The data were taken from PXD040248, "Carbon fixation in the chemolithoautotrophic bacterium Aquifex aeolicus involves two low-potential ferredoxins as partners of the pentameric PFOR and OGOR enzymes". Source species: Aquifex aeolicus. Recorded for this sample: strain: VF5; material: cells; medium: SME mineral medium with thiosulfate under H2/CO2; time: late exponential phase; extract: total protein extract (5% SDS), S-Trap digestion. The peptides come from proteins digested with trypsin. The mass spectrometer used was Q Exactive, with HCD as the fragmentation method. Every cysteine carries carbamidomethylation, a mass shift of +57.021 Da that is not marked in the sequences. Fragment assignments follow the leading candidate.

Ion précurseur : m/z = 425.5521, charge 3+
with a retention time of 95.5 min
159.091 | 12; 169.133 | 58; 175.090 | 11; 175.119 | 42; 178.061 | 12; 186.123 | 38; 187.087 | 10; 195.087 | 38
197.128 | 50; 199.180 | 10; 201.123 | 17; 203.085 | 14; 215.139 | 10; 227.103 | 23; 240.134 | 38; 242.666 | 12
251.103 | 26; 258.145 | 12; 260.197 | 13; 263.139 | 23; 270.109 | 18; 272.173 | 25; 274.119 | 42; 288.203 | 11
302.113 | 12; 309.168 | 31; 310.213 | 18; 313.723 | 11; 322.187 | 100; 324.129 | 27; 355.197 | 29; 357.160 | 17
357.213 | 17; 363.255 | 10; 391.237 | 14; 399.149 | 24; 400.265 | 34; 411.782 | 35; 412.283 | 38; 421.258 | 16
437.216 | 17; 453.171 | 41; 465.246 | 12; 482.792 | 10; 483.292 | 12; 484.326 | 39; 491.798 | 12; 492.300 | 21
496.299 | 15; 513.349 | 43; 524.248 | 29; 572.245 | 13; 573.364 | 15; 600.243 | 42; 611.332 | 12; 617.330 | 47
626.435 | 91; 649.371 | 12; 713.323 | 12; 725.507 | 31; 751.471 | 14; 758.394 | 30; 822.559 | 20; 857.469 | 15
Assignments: 159.091 is immonium W | 263.139 is y2 | 274.119 is a2 | 302.113 is b2 | 309.168 is y5^2 | 391.237 is y3 | 617.330 is y5
Leading candidate: DWEKVPEKPF [0.90]
PTMs: none; Calculated monoisotopic mass: 1273.6343 Da; Share of listed intensity explained: 11%; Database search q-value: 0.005; Source protein: Probable transaldolase (tal, O66520); Residues whose order the peaks leave open: D1-W2, E3-V5, P6-E7, P9-F10